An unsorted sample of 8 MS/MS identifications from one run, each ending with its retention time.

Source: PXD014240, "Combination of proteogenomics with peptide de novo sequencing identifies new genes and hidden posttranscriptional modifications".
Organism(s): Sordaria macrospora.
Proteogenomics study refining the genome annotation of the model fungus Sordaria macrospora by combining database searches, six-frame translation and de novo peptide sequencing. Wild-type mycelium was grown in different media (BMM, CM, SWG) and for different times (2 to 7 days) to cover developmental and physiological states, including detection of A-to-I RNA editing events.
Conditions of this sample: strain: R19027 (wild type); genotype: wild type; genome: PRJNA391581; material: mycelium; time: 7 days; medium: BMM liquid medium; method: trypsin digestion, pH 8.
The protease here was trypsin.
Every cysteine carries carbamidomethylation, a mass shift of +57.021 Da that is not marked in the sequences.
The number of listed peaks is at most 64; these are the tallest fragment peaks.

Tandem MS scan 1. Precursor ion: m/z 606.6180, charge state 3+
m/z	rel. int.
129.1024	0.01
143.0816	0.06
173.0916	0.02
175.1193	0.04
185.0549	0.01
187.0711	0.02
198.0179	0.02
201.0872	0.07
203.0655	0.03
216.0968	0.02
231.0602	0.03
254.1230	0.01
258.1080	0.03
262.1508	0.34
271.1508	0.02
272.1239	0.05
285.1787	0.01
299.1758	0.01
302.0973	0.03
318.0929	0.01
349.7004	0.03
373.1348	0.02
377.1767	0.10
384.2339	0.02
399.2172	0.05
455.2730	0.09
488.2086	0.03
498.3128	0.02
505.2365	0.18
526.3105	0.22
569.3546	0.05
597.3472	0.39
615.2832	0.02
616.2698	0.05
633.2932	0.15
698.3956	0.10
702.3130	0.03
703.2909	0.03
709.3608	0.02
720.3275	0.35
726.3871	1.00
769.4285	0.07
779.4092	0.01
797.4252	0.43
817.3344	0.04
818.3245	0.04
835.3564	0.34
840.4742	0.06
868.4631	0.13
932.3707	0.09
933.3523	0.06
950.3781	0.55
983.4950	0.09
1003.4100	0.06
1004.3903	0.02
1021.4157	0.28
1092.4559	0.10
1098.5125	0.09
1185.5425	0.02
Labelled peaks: 175.1193 -> y(1), 262.1508 -> y(2), 377.1767 -> y(3), 505.2365 -> y(4), 633.2932 -> y(5), 720.3275 -> y(6), 835.3564 -> y(7), 950.3781 -> y(8), 1021.4157 -> y(9), 1092.4559 -> y(10), 271.1508 -> b(2), 384.2339 -> b(3), 455.2730 -> b(4), 526.3105 -> b(5), 597.3472 -> b(6), 299.1758 -> b(6)²⁺, 726.3871 -> b(7), 797.4252 -> b(8), 399.2172 -> b(8)²⁺, 868.4631 -> b(9), 983.4950 -> b(10), 1098.5125 -> b(11), 1185.5425 -> b(12), 488.2086 -> y(4)-NH3, 615.2832 -> y(5)-H2O, 616.2698 -> y(5)-NH3, 702.3130 -> y(6)-H2O, 703.2909 -> y(6)-NH3, 817.3344 -> y(7)-H2O, 818.3245 -> y(7)-NH3, 932.3707 -> y(8)-H2O, 933.3523 -> y(8)-NH3, 1003.4100 -> y(9)-H2O, 1004.3903 -> y(9)-NH3, 254.1230 -> b(2)-NH3, 709.3608 -> b(7)-NH3, 779.4092 -> b(8)-H2O, 498.3128 -> a(5), 569.3546 -> a(6), 698.3956 -> a(7), 769.4285 -> a(8), 143.0816 -> internal AA, 173.0916 -> internal AE-CO, 185.0549 -> internal DS-H2O, 187.0711 -> internal AD, 201.0872 -> internal AE, 203.0655 -> internal DS, 216.0968 -> internal SQ, 231.0602 -> internal DD, 258.1080 -> internal AAD, 272.1239 -> internal AAE, 302.0973 -> internal ADD, 318.0929 -> internal DDS, 373.1348 -> internal AADD
Peptide candidates:
1. NRLAAAEAADDSQQDSR 0.98
Retention time: 9.1 min

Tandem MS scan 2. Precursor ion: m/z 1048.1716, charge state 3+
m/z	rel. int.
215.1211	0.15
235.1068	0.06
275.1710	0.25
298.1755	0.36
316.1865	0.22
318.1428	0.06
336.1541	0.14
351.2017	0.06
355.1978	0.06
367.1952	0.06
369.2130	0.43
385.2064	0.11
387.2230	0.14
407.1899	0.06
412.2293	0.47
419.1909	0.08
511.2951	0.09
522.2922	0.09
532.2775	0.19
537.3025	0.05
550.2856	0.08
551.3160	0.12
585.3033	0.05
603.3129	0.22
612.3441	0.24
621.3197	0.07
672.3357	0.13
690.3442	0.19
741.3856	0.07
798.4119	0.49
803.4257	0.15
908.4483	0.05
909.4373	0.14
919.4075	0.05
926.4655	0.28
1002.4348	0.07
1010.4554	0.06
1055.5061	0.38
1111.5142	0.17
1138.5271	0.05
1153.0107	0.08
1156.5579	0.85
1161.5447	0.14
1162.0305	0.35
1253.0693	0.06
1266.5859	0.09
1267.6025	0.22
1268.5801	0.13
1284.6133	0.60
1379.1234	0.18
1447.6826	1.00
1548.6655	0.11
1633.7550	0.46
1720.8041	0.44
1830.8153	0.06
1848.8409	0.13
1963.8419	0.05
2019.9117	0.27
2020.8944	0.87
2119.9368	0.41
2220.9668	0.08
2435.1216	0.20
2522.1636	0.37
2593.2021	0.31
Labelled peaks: 275.1710 -> y(3), 412.2293 -> y(4), 511.2951 -> y(5), 612.3441 -> y(6), 741.3856 -> y(7), 798.4119 -> y(8), 926.4655 -> y(9), 1055.5061 -> y(10), 1156.5579 -> y(11), 1284.6133 -> y(12), 1447.6826 -> y(13), 1633.7550 -> y(14), 1720.8041 -> y(15), 1848.8409 -> y(16), 2020.8944 -> y(18), 2119.9368 -> y(19), 1161.5447 -> y(21)²⁺, 2435.1216 -> y(22), 2522.1636 -> y(23), 2593.2021 -> y(24), 316.1865 -> b(3), 387.2230 -> b(4), 550.2856 -> b(5), 621.3197 -> b(6), 908.4483 -> y(9)-H2O, 909.4373 -> y(9)-NH3, 1266.5859 -> y(12)-H2O, 1267.6025 -> y(12)-NH3, 1830.8153 -> y(16)-H2O, 1002.4348 -> y(18)-NH3²⁺, 1153.0107 -> y(21)-NH3²⁺, 1253.0693 -> y(23)-NH3²⁺, 298.1755 -> b(3)-H2O, 369.2130 -> b(4)-H2O, 532.2775 -> b(5)-H2O, 603.3129 -> b(6)-H2O, 690.3442 -> b(7)-H2O, 803.4257 -> b(8)-H2O, 522.2922 -> a(5), 235.1068 -> internal AY, 318.1428 -> internal TAY-H2O, 336.1541 -> internal TAY, 407.1899 -> internal TAYA
Peptide candidates:
1. TLTAYASITTVGDQSWYQTEQGETVHGAK 0.99
Retention time: 61.3 min

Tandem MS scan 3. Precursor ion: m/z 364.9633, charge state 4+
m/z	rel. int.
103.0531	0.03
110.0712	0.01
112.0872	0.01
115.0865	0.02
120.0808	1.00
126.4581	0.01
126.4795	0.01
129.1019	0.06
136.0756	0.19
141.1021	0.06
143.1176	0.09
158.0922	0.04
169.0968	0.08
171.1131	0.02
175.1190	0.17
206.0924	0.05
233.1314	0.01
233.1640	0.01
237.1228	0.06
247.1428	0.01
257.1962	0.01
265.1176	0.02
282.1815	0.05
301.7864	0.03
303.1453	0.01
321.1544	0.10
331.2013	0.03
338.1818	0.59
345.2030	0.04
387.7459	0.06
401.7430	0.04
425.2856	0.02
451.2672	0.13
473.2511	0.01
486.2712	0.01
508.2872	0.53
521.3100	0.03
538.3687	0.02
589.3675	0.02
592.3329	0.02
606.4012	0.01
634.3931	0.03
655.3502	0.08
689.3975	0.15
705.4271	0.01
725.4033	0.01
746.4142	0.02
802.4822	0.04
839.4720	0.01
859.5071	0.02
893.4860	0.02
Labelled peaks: 175.1190 -> y(1), 338.1818 -> y(2), 451.2672 -> y(3), 508.2872 -> y(4), 655.3502 -> y(5), 839.4720 -> y(7), 257.1962 -> b(2), 129.1019 -> b(2)²⁺, 521.3100 -> b(4), 689.3975 -> b(6), 345.2030 -> b(6)²⁺, 802.4822 -> b(7), 401.7430 -> b(7)²⁺, 158.0922 -> y(1)-NH3, 321.1544 -> y(2)-NH3, 171.1131 -> b(3)-NH3²⁺, 141.1021 -> internal PA-CO, 169.0968 -> internal PA, 237.1228 -> internal TY-CO, 265.1176 -> internal TY, 282.1815 -> internal PAL, 486.2712 -> internal PALFG, 112.0872 -> immonium R-NH3, 120.0808 -> immonium F, 136.0756 -> immonium Y
Peptide candidates:
1. KKTYPALFGLYR 0.99
Retention time: 40.4 min

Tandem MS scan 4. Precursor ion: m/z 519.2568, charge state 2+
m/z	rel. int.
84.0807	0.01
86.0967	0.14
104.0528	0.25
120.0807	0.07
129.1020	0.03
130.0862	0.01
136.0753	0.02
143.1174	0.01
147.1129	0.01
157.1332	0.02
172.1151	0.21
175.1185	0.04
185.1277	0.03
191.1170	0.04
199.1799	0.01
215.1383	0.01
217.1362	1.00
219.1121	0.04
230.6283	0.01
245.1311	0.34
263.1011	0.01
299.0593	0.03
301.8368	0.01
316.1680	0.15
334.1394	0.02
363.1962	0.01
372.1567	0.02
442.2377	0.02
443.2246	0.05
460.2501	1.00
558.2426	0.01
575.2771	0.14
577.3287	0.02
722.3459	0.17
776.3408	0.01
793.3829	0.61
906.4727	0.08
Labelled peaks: 175.1185 -> y(1), 363.1962 -> y(3), 460.2501 -> y(4), 230.6283 -> y(4)²⁺, 575.2771 -> y(5), 722.3459 -> y(6), 793.3829 -> y(7), 906.4727 -> y(8), 245.1311 -> b(2), 316.1680 -> b(3), 442.2377 -> y(4)-H2O, 443.2246 -> y(4)-NH3, 217.1362 -> a(2), 157.1332 -> internal LA-CO, 185.1277 -> internal LA, 191.1170 -> internal AF-CO, 219.1121 -> internal AF, 263.1011 -> internal FD, 334.1394 -> internal AFD, 86.0967 -> immonium L/I, 104.0528 -> immonium M, 120.0807 -> immonium F
Peptide candidates:
1. MLAFDPTSR 0.99
Retention time: 44.0 min

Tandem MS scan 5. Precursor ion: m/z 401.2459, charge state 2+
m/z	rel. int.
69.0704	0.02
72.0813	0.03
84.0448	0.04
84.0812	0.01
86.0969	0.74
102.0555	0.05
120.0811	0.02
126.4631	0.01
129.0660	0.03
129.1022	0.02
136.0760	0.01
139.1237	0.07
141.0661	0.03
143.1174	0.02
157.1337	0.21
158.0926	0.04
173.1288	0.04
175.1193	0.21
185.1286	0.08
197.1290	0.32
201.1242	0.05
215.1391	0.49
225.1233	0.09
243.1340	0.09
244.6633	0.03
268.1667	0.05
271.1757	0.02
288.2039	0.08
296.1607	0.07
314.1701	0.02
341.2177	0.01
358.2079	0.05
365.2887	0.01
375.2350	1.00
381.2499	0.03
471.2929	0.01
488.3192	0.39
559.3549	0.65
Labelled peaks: 175.1193 -> y(1), 288.2039 -> y(2), 375.2350 -> y(3), 488.3192 -> y(4), 244.6633 -> y(4)²⁺, 559.3549 -> y(5), 243.1340 -> b(2), 314.1701 -> b(3), 158.0926 -> y(1)-NH3, 271.1757 -> y(2)-NH3, 358.2079 -> y(3)-NH3, 471.2929 -> y(4)-NH3, 225.1233 -> b(2)-H2O, 296.1607 -> b(3)-H2O, 102.0555 -> a(1), 215.1391 -> a(2), 157.1337 -> internal LA-CO, 173.1288 -> internal IS-CO, 185.1286 -> internal LA, 201.1242 -> internal IS, 84.0448 -> immonium E-H2O, 86.0969 -> immonium L/I
Peptide candidates:
1. ELAISLR 0.99
Retention time: 40.7 min

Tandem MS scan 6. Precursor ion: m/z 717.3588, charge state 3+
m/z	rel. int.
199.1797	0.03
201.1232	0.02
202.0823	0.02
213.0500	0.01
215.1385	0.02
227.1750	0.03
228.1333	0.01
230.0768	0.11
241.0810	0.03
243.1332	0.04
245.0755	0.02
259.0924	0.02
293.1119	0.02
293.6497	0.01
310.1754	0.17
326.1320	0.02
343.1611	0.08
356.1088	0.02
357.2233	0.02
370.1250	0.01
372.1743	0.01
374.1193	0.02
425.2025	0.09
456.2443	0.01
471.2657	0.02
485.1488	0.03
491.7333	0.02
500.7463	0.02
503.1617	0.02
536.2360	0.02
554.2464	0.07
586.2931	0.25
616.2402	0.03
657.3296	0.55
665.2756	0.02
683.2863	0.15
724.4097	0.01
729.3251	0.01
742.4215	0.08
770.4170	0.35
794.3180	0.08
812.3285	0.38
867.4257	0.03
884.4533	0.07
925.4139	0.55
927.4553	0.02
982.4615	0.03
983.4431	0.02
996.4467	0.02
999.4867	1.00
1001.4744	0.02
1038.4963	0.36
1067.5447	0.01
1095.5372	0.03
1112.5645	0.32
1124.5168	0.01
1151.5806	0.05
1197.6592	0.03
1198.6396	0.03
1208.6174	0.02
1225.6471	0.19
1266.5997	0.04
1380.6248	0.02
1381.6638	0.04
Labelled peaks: 310.1754 -> y(2), 425.2025 -> y(3), 554.2464 -> y(4), 683.2863 -> y(5), 812.3285 -> y(6), 925.4139 -> y(7), 1038.4963 -> y(8), 1151.5806 -> y(9), 1266.5997 -> y(10), 357.2233 -> b(3), 471.2657 -> b(4), 586.2931 -> b(5), 293.6497 -> b(5)²⁺, 657.3296 -> b(6), 770.4170 -> b(7), 884.4533 -> b(8), 999.4867 -> b(9), 1112.5645 -> b(10), 1225.6471 -> b(11), 536.2360 -> y(4)-H2O, 665.2756 -> y(5)-H2O, 794.3180 -> y(6)-H2O, 867.4257 -> b(8)-NH3, 982.4615 -> b(9)-NH3, 491.7333 -> b(9)-NH3²⁺, 1095.5372 -> b(10)-NH3, 1208.6174 -> b(11)-NH3, 742.4215 -> a(7), 1197.6592 -> a(11), 199.1797 -> internal LL-CO, 201.1232 -> internal TV, 202.0823 -> internal ND-CO, 215.1385 -> internal IE-CO, 227.1750 -> internal LL, 228.1333 -> internal IN, 230.0768 -> internal ND, 241.0810 -> internal EE-H2O, 243.1332 -> internal IE, 245.0755 -> internal ED, 259.0924 -> internal EE, 343.1611 -> internal IND, 356.1088 -> internal EED-H2O, 372.1743 -> internal IEE, 374.1193 -> internal EED, 456.2443 -> internal INDL, 503.1617 -> internal EEED
Peptide candidates:
1. RTVNDAINDLLIEEEDYK 0.99
Retention time: 66.2 min

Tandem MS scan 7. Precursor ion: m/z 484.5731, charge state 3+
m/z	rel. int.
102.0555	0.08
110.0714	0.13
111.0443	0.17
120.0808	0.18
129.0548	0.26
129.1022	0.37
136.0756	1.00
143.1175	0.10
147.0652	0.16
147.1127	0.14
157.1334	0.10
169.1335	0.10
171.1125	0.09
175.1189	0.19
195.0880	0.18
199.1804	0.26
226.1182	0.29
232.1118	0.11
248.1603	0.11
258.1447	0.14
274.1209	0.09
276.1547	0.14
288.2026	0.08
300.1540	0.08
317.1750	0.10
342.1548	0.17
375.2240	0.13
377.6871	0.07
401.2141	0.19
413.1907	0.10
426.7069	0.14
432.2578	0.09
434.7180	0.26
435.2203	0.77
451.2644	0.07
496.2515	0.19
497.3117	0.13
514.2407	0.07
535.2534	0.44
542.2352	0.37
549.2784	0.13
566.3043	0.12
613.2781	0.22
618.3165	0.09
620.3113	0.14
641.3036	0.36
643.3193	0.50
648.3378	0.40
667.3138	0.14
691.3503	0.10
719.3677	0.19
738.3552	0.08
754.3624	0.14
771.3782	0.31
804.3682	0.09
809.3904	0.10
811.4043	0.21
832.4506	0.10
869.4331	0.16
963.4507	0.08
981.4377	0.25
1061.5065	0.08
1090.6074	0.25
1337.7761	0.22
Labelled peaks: 147.1127 -> y(1), 276.1547 -> y(2), 375.2240 -> y(3), 535.2534 -> y(4), 648.3378 -> y(5), 811.4043 -> y(6), 195.0880 -> b(2), 342.1548 -> b(3), 413.1907 -> b(4), 542.2352 -> b(5), 641.3036 -> b(6), 804.3682 -> b(7), 129.1022 -> y(1)-H2O, 258.1447 -> y(2)-H2O, 620.3113 -> y(10)-H2O²⁺, 514.2407 -> a(5), 300.1540 -> internal AEV, 102.0555 -> immonium E, 110.0714 -> immonium H, 120.0808 -> immonium F, 136.0756 -> immonium Y
Peptide candidates:
1. GHFAEVYLCVEK 0.99
Probably co-isolated: HVSPAGAAIGLELTADERK (4+, m/z 484.51): 432.2578 -> y(3), 549.2784 -> b(6), 618.3165 -> y(5), 691.3503 -> b(8), 719.3677 -> y(6), 832.4506 -> y(7)
Retention time: 40.8 min

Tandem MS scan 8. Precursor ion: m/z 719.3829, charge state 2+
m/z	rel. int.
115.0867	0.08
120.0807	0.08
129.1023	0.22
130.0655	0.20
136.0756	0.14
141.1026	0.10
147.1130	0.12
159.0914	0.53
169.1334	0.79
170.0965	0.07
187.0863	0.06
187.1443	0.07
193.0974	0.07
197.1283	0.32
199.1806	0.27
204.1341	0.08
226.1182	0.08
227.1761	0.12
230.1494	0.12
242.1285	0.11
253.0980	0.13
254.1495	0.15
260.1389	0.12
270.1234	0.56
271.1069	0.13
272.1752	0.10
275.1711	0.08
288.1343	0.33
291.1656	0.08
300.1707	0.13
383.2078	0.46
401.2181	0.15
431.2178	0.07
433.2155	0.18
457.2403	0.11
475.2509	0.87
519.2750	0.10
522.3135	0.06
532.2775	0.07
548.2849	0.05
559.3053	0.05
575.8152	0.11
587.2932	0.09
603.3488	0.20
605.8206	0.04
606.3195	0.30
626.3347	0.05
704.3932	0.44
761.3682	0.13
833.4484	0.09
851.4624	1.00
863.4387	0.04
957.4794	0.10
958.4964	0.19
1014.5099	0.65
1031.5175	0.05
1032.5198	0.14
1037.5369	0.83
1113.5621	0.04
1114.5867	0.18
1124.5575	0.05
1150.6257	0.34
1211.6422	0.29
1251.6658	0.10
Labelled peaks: 147.1130 -> y(1), 204.1341 -> y(2), 291.1656 -> y(3), 475.2509 -> y(5), 603.3488 -> y(6), 704.3932 -> y(7), 851.4624 -> y(8), 1037.5369 -> y(9), 519.2750 -> y(9)²⁺, 1150.6257 -> y(10), 575.8152 -> y(10)²⁺, 1251.6658 -> y(11), 626.3347 -> y(11)²⁺, 288.1343 -> b(2), 401.2181 -> b(3), 587.2932 -> b(4), 129.1023 -> y(1)-H2O, 457.2403 -> y(5)-H2O, 833.4484 -> y(8)-H2O, 270.1234 -> b(2)-H2O, 383.2078 -> b(3)-H2O, 260.1389 -> a(2), 559.3053 -> a(4), 230.1494 -> internal TK, 272.1752 -> internal LW-CO, 300.1707 -> internal LW, 548.2849 -> internal TLWF, 120.0807 -> immonium F, 159.0914 -> immonium W
Peptide candidates:
1. WTLWFTKPSSGK 0.99
Retention time: 55.8 min